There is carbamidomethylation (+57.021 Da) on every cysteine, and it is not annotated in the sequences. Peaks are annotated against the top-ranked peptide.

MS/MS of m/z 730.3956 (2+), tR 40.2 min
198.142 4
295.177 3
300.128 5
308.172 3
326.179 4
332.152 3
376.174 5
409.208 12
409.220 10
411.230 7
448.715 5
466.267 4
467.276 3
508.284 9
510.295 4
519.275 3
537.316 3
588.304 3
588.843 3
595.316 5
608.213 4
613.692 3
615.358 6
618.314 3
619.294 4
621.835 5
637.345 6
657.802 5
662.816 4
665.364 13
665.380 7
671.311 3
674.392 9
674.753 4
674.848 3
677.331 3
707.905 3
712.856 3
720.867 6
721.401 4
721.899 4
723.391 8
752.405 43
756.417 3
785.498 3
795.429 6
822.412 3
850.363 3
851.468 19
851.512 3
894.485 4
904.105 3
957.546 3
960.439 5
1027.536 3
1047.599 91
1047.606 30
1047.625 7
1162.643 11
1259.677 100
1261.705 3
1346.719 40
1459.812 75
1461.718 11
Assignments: 411.230 DPVV internal; 466.267 y4+; 508.284 PDPVV internal; 537.316 y5+; 595.316 PDPVVS internal; 621.835 y13-NH3++; 665.364 y7+; 721.401 p-H2O++; 721.899 p-NH3++; 752.405 y8+; 795.429 b8+; 851.468 y9+; 1047.599 y11+; 1162.643 y12+; 1259.677 y13+; 1346.719 y14+
Sequences that fit:
* ISPDPVVSGAAATFK	0.99
Modified residues: none
Monoisotopic mass: 1458.7718 Da
Explained intensity: 54%
Cleavages seen: 9 of 14
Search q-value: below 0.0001

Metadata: Source organism: Arabidopsis thaliana. Digestion protease: trypsin. Tandem mass spectra were obtained on timsTOF Pro by means of CID fragmentation.